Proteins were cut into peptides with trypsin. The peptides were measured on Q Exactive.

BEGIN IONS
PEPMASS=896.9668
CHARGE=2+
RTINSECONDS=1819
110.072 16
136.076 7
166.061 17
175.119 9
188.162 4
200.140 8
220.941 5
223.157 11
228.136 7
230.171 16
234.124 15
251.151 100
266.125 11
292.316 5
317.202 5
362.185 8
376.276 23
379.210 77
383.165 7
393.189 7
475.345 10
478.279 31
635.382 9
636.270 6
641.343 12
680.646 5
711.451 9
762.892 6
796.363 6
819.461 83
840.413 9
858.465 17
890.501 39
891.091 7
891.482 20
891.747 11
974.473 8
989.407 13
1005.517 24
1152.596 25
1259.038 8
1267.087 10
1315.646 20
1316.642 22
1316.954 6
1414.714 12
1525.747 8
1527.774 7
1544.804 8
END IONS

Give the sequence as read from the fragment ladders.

Given a precursor m/z of 896.9668 and a charge of 2+, the neutral mass equals 1791.919 Da.

y series, read from the C-terminus, beginning at water plus a proton (19.018):
y1 376.276: +357.258 = K(+229.16)
y2 475.345: +99.069 = V
y3 635.382: +160.037 = C(+57.02)
y5 819.461: +184.079 = a gap consistent with P + S
y6 890.501: +71.040 = A
y7 1005.517: +115.016 = D
y8 1152.596: +147.079 = F
y9 1315.646: +163.050 = Y
y10 1414.714: +99.068 = V
Interval from the last y ion to the full peptide (MH+): 378.21 = a stretch that the mass alone does not identify

b series | from N-terminus | start H+ (1.007):
b2 251.151: +250.144 = a gap consistent with H + L/I
b3 379.210: +128.059 = Q
b4 478.279: +99.069 = V
b5 641.343: +163.064 = Y
b? 974.473: +333.130 = a gap consistent with F + W, or M(+15.99) + W

From these steps alone: [gap 250.144]QVYFDA[gap 184.079]C(+57.02)VK(+229.16).

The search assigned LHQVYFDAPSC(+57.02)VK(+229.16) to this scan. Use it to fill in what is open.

250.144 Da is LH, whose residues add up to 250.143.
184.079 Da is PS, whose residues add up to 184.085.
Its calculated mass is 1791.918 Da, and the precursor gives 1791.919.

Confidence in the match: very strong, 99%
Labelled peaks:
110.072 → H immonium
136.076 → Y immonium
200.140 → int. QV-CO
223.157 → a2
228.136 → int. QV
230.171 → intact tag
251.151 → b2
266.125 → int. HQ
362.185 → b3-NH3
376.276 → y1
379.210 → b3
475.345 → y2
478.279 → b4
635.382 → y3
641.343 → b5
762.892 → y11-H2O²⁺
819.461 → y5
890.501 → y6
974.473 → b8
1005.517 → y7
1152.596 → y8
1315.646 → y9
1316.642 → y9+i
1414.714 → y10
1525.747 → y11-NH3